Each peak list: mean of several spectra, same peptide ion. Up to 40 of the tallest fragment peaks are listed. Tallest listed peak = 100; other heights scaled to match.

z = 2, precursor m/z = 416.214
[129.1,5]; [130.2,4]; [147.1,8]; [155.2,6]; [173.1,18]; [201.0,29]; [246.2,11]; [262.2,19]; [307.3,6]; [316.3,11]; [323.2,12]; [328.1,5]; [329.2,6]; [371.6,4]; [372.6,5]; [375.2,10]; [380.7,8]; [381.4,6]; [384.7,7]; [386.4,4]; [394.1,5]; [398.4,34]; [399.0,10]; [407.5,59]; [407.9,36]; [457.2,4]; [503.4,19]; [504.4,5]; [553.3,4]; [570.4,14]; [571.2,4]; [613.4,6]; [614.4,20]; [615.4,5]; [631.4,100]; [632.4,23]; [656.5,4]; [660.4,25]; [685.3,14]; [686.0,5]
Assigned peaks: y1-H2O = 129.1, y1 = 147.1, a2 = 173.1, b2 = 201.0, y2 = 262.2, y5²⁺ = 316.3, b3 = 329.2, y3 = 375.2, y6²⁺ = 380.7, precursor-H2O²⁺ = 407.5, b4 = 457.2, y4 = 503.4, y4+i = 504.4, b5-NH3 = 553.3, b5 = 570.4, y5-H2O = 613.4, y5-NH3 = 614.4, y5-NH3+i = 615.4, y5 = 631.4, y5+i = 632.4, b6 = 685.3
What it could be:
- AEQQLDK - 99%
Mods: none | Molecular formula: C34H58N10O14 | Bond coverage: 6 of 6 | Protein match: Periplasmic oligopeptide-binding protein OppA (oppA, P23843) | Protein's organism: Escherichia coli

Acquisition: Sample: Escherichia coli. Fragmentation used: CID. MS2 resolution: low (0.5 m/z tolerance).